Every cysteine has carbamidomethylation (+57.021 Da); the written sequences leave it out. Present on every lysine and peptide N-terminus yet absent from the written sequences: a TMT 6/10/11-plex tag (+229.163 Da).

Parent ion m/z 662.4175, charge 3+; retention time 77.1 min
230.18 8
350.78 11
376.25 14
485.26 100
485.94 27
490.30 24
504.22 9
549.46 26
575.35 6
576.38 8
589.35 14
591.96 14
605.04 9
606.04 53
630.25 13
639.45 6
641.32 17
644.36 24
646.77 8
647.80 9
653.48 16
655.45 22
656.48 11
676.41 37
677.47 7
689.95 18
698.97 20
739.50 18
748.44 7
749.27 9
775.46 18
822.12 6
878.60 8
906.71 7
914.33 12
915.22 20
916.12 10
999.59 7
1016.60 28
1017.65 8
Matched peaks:
350.78: b2^2
376.25: y1
485.26: b5^2
490.30: y2
549.46: b6^2
589.35: y3
606.04: b7^2
655.45: b8^2
676.41: y4
677.47: y4+i
689.95: b9-H2O^2
698.97: b9^2
739.50: b10-H2O^2
748.44: b10^2
775.46: y5
822.12: y11^2
999.59: y7-NH3
1016.60: y7
1017.65: y7+i
Rank 1: LKPGDQLVSVNK - 99%
PTMs: only the fixed ones | Formula: C81[13C]12H160N19[15N]3O24 | Precursor mass error: +0.9 ppm | Backbone bonds with an ion: 9 of 11 | Source protein: Syntaxin-binding protein 4 (STXBP4, Q6ZWJ1) | Organism: Homo sapiens | Order taken from the database: P3-D5

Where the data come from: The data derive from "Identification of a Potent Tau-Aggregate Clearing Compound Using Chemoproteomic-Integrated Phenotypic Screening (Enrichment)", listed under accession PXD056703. Species of origin: Homo sapiens. Live SH-SY5Y cells treated with probe (5 µM) ± competitor (25 µM) 30 min; lysis, CuAAC click to biotin-azide, MeOH/CHCl3 precipitation, reduction/alkylation, streptavidin enrichment, on-bead trypsin digestion, TMT labelling, fractionation; Orbitrap Fusion Lumos. The proteins had been digested by trypsin. Data were collected with CID fragmentation on Orbitrap Fusion Lumos. Low-resolution MS/MS; allow 0.5 m/z on fragment masses.